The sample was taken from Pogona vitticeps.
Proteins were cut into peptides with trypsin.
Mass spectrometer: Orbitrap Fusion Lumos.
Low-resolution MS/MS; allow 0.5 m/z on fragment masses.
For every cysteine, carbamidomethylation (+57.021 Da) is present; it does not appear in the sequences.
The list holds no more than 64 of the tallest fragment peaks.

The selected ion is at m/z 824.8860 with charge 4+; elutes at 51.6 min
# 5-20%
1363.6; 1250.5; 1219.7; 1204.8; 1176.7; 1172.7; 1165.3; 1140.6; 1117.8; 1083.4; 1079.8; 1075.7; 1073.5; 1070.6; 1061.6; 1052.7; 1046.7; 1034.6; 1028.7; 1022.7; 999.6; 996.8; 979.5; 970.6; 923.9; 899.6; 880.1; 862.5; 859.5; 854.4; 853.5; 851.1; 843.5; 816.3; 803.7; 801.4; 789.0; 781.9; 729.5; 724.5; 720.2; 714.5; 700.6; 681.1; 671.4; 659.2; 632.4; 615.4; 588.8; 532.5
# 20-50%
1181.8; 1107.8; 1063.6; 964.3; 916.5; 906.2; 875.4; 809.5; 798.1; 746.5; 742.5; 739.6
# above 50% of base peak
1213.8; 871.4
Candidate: QREEQAEPDGTEDADKSAYLM[+15.9949]GLNSADLVK (0.99)
Error: -0.0 ppm; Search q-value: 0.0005; Protein match: Myosin-6 (LOC110087834, A0ABM5EJ37); Location: 368-397; Taxon: Pogona vitticeps; Observed mass: 3295.515 Da
Peak annotations: 632.4 [y6+]; 746.5 [y7+]; 859.5 [y8+]; 916.5 [y9+]; 1063.6 [y10+]; 532.5 [y10++]; 1176.7 [y11+]; 588.8 [y11++]; 964.3 [y18++]; 1028.7 [y19++]; 1107.8 [y21++]; 1165.3 [y22++]; 1213.8 [y23++]; 809.5 [y23+++]; 671.4 [b5+]; 742.5 [b6+]; 871.4 [b7+]; 1140.6 [b10+]; 979.5 [b18++]; 1117.8 [b20++]; 1219.7 [b22++]; 615.4 [y6-NH3+]; 853.5 [b7-H2O+]; 970.6 [b18-H2O++]